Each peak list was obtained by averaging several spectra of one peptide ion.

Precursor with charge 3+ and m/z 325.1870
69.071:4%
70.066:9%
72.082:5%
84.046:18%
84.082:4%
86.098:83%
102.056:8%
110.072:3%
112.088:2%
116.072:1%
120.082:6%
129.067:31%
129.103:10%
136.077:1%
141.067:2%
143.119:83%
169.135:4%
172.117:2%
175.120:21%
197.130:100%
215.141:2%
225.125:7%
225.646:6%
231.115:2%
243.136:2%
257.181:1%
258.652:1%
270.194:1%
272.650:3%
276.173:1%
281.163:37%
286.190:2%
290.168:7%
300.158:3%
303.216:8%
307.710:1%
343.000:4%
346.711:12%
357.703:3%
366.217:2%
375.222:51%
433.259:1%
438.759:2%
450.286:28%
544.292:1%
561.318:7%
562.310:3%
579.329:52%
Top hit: E[Glu->pyro-Glu]IGLEFKR - 0.99
Molecular formula: C45H72N12O12 | Monoisotopic mass: 972.5393 Da | Intensity explained: 73% | Protein: Ferrienterobactin receptor (fepA, P05825) | Protein positions: 533-540 | Organism: Escherichia coli | Order not shown by the fragments: E1-I2
Interpreted peaks: y1 175.120, y2 303.216, y3 450.286, y3²⁺ 225.646, y4 579.329, y4²⁺ 290.168, y5²⁺ 346.711, y6²⁺ 375.222, b2 225.125, y2-NH3 286.190, y3-NH3 433.259, y4-H2O 561.318, y4-H2O²⁺ 281.163, y6-H2O²⁺ 366.217, a1 84.046, a2 197.130, internal LE-CO 215.141, internal LE 243.136, internal FK 276.173, internal GLE 300.158, imm(K-NH3) 84.082, imm(L/I) 86.098, imm(E) 102.056, imm(R-NH3) 112.088, imm(F) 120.082

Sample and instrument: Species of origin: Escherichia coli. MS/MS fragmentation: HCD.